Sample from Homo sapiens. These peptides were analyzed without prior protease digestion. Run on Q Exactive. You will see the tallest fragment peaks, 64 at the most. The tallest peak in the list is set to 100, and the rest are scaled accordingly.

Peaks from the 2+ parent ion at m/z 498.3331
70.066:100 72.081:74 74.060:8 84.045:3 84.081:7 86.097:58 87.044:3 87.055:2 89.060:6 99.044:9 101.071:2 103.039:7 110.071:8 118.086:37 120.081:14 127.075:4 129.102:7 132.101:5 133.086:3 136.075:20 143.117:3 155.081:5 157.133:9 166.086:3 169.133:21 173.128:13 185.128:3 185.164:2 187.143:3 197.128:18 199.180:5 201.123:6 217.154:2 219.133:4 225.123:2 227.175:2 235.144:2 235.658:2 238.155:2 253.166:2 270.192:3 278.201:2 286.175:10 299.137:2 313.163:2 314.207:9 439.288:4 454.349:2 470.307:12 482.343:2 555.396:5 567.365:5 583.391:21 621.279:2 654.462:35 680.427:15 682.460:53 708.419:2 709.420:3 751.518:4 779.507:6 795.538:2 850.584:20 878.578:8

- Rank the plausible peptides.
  {"SLIRIVPVV": "secure"}

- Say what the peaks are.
  118.086 y1 +V, 217.154 y2 +V, 795.538 y7, 201.123 b2 +SL, 314.207 b3 +I, 470.307 b4 +R, 235.658 b4²⁺, 583.391 b5 +I, 682.460 b6 +V, 779.507 b7 +P, 878.578 b8 +V, 173.128 a2, 555.396 a5, 654.462 a6, 751.518 a7, 850.584 a8, 169.133 int. VP-CO, 197.128 int. VP, 199.180 int. LI-CO, 227.175 int. LI, 270.192 int. IR, 482.343 int. IRIV, 70.066 imm. P, 72.081 imm. V, 86.097 imm. L/I

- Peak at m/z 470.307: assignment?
  The peak at m/z 470.307 is the ion b4, which here means the first 4 residues (SLIR), charge 1+.

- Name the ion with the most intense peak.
  You are looking at imm. P at m/z 70.066, which corresponds to the immonium ion of proline.

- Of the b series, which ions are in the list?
  b2, b3, b4, b5, b6, b7 and b8.